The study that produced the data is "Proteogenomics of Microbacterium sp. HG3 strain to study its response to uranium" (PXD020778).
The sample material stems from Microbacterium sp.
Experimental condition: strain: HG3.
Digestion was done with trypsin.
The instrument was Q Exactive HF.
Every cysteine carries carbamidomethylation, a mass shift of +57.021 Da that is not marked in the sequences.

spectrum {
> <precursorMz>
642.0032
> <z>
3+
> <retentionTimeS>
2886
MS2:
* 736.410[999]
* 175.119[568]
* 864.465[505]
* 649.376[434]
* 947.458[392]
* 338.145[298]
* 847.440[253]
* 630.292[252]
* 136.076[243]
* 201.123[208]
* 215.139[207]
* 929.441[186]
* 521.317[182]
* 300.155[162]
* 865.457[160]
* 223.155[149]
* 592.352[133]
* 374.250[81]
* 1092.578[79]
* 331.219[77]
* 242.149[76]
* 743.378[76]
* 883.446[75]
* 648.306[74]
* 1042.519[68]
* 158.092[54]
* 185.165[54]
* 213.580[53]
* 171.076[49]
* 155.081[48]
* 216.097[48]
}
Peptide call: ESM(ox)KGVLADIQSGAFAKR (0.99)
Chemical formula: C82H138N24O27S
Theoretical neutral mass: 1922.9884 Da
Matched intensity: 75%
Cleavages seen: 10 of 17
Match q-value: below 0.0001
Residues whose order the peaks leave open: E1-V6, L7-A8, A16-K17
Fragment assignments: y1-NH3 at 158.092, y1 at 175.119, QS internal at 216.097, IQ internal at 242.149, LAD internal at 300.155, y3 at 374.250, y4 at 521.317, y5 at 592.352, b6-H2O at 630.292, b6 at 648.306, y6 at 649.376, y7 at 736.410, b7-H2O at 743.378, y8-NH3 at 847.440, y8 at 864.465, b9-CH4SO at 883.446, b9-H2O at 929.441, b9 at 947.458, b10-H2O at 1042.519, y10 at 1092.578